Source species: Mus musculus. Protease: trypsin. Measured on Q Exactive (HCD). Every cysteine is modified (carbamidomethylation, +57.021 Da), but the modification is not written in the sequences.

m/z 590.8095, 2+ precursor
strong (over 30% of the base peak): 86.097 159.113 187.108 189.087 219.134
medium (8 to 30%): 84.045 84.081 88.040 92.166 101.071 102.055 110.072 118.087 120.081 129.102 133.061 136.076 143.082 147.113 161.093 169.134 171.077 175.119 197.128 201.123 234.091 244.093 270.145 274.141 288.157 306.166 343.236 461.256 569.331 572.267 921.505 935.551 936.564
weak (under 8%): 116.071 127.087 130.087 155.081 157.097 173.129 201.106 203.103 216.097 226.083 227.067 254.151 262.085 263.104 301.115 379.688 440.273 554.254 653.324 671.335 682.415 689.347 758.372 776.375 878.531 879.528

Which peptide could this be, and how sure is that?
SVSSGSGTLVSTV, probability 0.99

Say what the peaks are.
[(86.097, "imm. L/I"), (118.087, "y1"), (159.113, "a2"), (187.108, "b2"), (201.123, "y2-H2O"), (219.134, "y2"), (274.141, "b3"), (288.157, "y3-H2O"), (306.166, "y3"), (758.372, "b9-H2O"), (776.375, "b9")]

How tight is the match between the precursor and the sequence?
The deviation from the calculated m/z of 590.8064 is +5.2 ppm.

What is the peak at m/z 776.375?
The peak at m/z 776.375 belongs to b9, i.e. the first 9 residues (SVSSGSGTL), charge 1+.

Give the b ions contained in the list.
b2, b3 and b9.

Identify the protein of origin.
Isoform 2 of BAR/IMD domain-containing adapter protein 2 (Baiap2, Q8BKX1-2), residues 510 to 522 (not unique: other genes encoding it, 1).